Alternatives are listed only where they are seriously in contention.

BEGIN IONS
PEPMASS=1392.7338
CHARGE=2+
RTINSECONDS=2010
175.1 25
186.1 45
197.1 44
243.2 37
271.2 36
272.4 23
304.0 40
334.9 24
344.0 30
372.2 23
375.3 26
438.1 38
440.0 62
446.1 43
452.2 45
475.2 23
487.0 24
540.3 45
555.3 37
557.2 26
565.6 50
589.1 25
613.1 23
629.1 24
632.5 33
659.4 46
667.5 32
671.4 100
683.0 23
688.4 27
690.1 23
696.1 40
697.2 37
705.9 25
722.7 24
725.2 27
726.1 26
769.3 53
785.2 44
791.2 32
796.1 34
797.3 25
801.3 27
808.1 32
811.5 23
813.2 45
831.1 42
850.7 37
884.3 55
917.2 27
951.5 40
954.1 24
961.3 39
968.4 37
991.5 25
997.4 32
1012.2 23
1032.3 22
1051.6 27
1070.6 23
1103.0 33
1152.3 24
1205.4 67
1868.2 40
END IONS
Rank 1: QISGTASSVAFTPLQGLEIVNPQAAER, fairly confident, 90%
Modifications: none; Taxon: Drosophila melanogaster; Stretches of unproven order: Q1-T5, A6-S7, S8-P13, L14-E18, I19-V20, P22-Q23
Peak labels:
ion	m/z
y6	671.4
y8 or b10-H2O	884.3
y14++	769.3
y7	785.2
y4	446.1
y2	304.0
y9	997.4
y5-NH3	557.2
y1	175.1
b5	487.0
y20++	1070.6
b11-NH3	1032.3

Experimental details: Organisms in this study: Drosophila melanogaster and Homo sapiens. The sample: strain: S2. The sample was digested using trypsin. Measurements were performed with Orbitrap Fusion as the instrument. Fragment masses are of low resolution, good to about 0.5 m/z.